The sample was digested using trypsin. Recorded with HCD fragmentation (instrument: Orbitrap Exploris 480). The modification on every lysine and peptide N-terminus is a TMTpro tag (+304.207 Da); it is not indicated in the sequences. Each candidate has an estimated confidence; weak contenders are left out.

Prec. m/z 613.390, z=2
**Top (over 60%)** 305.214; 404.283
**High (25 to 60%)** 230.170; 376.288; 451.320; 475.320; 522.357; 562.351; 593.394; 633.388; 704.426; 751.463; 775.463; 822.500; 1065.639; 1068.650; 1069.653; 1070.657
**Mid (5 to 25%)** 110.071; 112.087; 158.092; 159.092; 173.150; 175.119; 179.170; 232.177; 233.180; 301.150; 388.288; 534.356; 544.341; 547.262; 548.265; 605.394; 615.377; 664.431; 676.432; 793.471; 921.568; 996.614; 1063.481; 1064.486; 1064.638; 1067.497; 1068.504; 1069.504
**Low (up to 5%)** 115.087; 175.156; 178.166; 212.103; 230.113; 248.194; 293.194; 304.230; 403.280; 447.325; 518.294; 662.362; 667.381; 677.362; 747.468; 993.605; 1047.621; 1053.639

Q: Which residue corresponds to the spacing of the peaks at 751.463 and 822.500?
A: The distance between the peaks is 71.037, which fits the residue mass of alanine (A), 71.037.

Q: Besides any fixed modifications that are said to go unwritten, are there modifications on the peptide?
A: No, none to report.

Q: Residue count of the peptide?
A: Length: 7 residues.

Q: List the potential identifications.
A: VASAAAK, probability 0.99

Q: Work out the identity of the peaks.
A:
| m/z | ion |
|---|---|
| 212.103 | ASA-H2O internal |
| 230.113 | ASA internal |
| 301.150 | ASAA internal |
| 305.214 | intact tag |
| 376.288 | a_1 |
| 404.283 | b_1 |
| 447.325 | a_2 |
| 451.320 | y_1 |
| 475.320 | b_2 |
| 522.357 | y_2 |
| 534.356 | a_3 |
| 544.341 | b_3-H2O |
| 562.351 | b_3 |
| 593.394 | y_3 |
| 605.394 | a_4 |
| 615.377 | b_4-H2O |
| 633.388 | b_4 |
| 664.431 | y_4 |
| 676.432 | a_5 |
| 704.426 | b_5 |
| 747.468 | a_6 |
| 751.463 | y_5 |
| 775.463 | b_6 |
| 822.500 | y_6 |

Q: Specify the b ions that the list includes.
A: b1, b2, b3, b4, b5 and b6.